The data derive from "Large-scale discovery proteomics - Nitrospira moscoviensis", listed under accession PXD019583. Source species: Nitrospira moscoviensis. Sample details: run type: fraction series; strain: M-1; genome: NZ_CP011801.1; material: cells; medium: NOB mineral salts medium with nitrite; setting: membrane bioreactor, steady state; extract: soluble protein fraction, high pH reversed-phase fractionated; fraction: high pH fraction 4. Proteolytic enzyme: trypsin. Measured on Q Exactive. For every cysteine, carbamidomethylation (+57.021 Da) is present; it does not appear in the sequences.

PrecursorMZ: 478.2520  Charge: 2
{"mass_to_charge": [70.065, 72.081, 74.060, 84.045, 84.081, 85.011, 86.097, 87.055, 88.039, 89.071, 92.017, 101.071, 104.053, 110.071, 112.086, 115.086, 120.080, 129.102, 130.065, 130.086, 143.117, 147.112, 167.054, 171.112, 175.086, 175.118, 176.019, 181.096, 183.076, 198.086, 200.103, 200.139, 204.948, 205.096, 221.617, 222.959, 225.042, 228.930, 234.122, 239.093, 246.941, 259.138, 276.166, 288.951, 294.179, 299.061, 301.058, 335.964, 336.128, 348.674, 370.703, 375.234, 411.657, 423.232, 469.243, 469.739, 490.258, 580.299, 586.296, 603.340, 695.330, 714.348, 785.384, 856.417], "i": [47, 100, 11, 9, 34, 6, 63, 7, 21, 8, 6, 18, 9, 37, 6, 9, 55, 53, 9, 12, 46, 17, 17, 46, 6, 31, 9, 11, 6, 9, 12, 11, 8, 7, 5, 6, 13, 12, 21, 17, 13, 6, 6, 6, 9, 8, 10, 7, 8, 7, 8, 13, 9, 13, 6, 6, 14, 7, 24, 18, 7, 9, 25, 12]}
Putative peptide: VAAQYFTR
Confidence: almost certain
Monoisotopic mass: 954.4923 Da | Mass error: -3.0 ppm | Intensity explained: 40% | Cleavages seen: 7 of 7 | Source protein: Putative Peptidase M16 (NITMOv2_4603, A0A0K2GJ59) | Position in protein: 507-514 | Observed mass: 954.489 Da
Annotated peaks:
72.081 imm. V
74.060 imm. T
84.045 imm. Q-NH3
101.071 imm. Q
112.086 imm. R-NH3
120.080 imm. F
143.117 a2
171.112 b2
175.118 y1
259.138 y2-NH3
276.166 y2
348.674 y5-H2O^2+
423.232 y3
469.243 p-H2O^2+
469.739 p-NH3^2+
586.296 y4
714.348 y5
785.384 y6
856.417 y7